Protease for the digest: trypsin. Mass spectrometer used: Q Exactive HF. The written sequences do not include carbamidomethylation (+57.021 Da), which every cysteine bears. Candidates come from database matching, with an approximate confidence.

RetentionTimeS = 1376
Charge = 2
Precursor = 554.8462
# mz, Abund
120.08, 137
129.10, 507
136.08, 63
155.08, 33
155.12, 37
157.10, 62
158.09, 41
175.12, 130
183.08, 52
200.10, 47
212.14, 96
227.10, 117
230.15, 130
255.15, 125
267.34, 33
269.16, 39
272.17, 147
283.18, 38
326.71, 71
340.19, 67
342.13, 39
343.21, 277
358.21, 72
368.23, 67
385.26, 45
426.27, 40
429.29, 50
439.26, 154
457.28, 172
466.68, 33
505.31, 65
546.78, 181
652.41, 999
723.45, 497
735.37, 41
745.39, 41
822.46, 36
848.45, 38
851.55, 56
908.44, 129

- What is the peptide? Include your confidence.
  VGTKAPGIIPR (secure)

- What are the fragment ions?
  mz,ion
175.12,y(1)
272.17,y(2)
385.26,y(3)
652.41,y(6)
326.71,y(6) 2+
723.45,y(7)
851.55,y(8)
426.27,y(8) 2+
505.31,y(10) 2+
157.10,b(2)
457.28,b(5)
158.09,y(1)-NH3
255.15,y(2)-NH3
368.23,b(4)-H2O
439.26,b(5)-H2O
129.10,a(2)
230.15,a(3)
429.29,a(5)
155.08,int. PG
358.21,int. GTKA

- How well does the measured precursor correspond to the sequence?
  The mass error is +1.3 ppm, as the calculated m/z is 554.8455.

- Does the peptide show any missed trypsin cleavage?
  1, on the C-terminal side of K4.

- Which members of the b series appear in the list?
  b2 and b5.

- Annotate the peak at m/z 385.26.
  m/z 385.26 is identified as y(3), representing the last 3 residues (IPR), charge 1+.